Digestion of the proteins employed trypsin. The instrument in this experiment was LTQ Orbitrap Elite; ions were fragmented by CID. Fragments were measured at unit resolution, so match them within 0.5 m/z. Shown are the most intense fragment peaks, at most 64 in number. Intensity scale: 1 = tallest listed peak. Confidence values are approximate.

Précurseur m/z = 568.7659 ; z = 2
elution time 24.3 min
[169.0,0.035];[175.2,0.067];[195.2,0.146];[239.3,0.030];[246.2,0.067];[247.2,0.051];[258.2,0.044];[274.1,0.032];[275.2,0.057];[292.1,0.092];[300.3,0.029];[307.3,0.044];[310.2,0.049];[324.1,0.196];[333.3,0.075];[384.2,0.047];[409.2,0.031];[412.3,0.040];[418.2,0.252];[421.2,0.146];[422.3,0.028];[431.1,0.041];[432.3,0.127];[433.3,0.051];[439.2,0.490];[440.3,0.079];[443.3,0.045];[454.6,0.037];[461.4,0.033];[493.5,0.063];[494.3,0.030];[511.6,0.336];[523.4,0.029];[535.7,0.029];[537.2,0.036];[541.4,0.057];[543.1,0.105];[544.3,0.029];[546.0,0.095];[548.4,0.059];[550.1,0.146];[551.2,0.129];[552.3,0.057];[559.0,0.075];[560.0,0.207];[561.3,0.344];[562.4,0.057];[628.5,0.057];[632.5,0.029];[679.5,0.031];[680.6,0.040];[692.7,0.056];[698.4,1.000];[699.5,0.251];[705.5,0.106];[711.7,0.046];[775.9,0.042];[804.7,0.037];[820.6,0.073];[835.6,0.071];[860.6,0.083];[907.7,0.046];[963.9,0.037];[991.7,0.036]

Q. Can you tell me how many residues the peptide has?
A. It contains 9 residues.

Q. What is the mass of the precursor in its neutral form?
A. 1135.517 Da [(m/z − 1.00728) × 2].

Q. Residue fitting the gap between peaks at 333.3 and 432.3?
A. They sit 99.0 apart, and that matches valine (V) (residue mass 99.1).

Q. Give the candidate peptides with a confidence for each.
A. DWHHEVSAR
Estimated confidence: 99%

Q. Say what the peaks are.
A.
  175.2 y1
  246.2 y2
  274.1 a2
  333.3 y3
  418.2 y7++
  421.2 b3-H2O
  422.3 b3-H2O 13C
  432.3 y4
  433.3 y4 13C
  439.2 b3
  440.3 b3 13C
  511.6 y8++
  544.3 y5-NH3
  560.0 parent-H2O++
  561.3 y5
  562.4 y5 13C
  698.4 y6
  699.5 y6 13C
  705.5 b5
  835.6 y7